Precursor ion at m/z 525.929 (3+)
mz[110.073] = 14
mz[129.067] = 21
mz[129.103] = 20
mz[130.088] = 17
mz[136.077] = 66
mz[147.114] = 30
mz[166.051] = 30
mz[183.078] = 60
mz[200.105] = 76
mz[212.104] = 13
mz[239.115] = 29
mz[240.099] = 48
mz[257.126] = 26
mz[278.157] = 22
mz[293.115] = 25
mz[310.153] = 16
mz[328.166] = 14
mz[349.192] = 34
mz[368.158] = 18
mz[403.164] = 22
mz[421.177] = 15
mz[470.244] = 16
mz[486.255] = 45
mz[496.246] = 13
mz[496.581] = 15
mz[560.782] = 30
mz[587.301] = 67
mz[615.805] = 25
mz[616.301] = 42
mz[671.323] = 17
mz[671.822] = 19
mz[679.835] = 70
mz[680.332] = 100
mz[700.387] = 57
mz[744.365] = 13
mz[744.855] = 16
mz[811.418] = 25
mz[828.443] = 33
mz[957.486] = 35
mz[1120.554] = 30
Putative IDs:
  AQQQYEQLTHAMK: firm, 99%
Cleavages seen: 11 of 12 | Species: Homo sapiens | Neutral mass: 1574.765 Da | Order not shown by the fragments: A1-Q2
Explained peaks: 147.11 [y1] | 278.16 [y2] | 349.19 [y3] | 486.26 [y4] | 587.30 [y5] | 700.39 [y6] | 828.44 [y7] | 957.49 [y8] | 1120.55 [y9] | 560.78 [y9++] | 200.11 [b2] | 328.17 [b3] | 129.10 [y1-H2O] | 130.09 [y1-NH3] | 811.42 [y7-NH3] | 470.24 [y8-H2O++] | 615.81 [y10-H2O++] | 616.30 [y10-NH3++] | 679.84 [y11-H2O++] | 680.33 [y11-NH3++] | 744.37 [y12-NH3++] | 183.08 [b2-NH3] | 310.15 [b3-H2O] | 239.12 [int TH] | 257.13 [int QQ] | 293.12 [int YE] | 403.16 [int QYE-H2O] | 421.18 [int QYE] | 110.07 [immonium H] | 136.08 [immonium Y]

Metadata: The origin of the sample is Homo sapiens. Fragmentation was done with HCD.